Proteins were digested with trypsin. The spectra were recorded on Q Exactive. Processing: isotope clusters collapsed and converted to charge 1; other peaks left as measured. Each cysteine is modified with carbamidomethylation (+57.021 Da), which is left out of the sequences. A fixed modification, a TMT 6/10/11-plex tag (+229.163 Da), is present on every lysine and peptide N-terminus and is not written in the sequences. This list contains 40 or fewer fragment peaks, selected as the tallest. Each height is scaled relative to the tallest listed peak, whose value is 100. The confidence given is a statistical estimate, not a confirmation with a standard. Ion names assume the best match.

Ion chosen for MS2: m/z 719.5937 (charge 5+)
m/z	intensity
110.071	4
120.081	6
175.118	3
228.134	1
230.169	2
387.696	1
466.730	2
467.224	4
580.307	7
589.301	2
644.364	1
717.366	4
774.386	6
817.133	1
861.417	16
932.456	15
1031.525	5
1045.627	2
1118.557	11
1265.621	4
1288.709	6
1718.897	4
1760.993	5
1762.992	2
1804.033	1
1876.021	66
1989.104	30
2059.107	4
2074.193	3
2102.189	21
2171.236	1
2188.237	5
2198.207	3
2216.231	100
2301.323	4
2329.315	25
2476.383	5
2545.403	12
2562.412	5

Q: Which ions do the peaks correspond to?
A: 175.118 y1+, 467.224 y3+, 580.307 y4+, 717.366 y5+, 774.386 y6+, 387.696 y6++, 861.417 y7+, 932.456 y8+, 466.730 y8++, 1031.525 y9+, 1118.557 y10+, 1265.621 y11+, 589.301 b3+, 1045.627 b5+, 1288.709 b7+, 1760.993 b9+, 1876.021 b10+, 1989.104 b11+, 2102.189 b12+, 2216.231 b13+, 2329.315 b14+, 2476.383 b15+, 2198.207 b13-H2O+, 2545.403 b16-H2O+, 2074.193 a12+, 2188.237 a13+, 2301.323 a14+, 228.134 internal IN, 110.071 imm H, 120.081 imm F, 230.169 intact tag

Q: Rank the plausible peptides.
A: TEEVKQDKDDIINIFSVASGHLYER - 99%

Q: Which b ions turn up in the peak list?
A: b3, b5, b7, b9, b10, b11, b12, b13, b14 and b15.

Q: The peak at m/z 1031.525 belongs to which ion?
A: m/z 1031.525 is identified as y9+, representing the last 9 residues (VASGHLYER), charge 1+.

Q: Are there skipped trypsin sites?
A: 2; cleavage was missed after K5 and K8.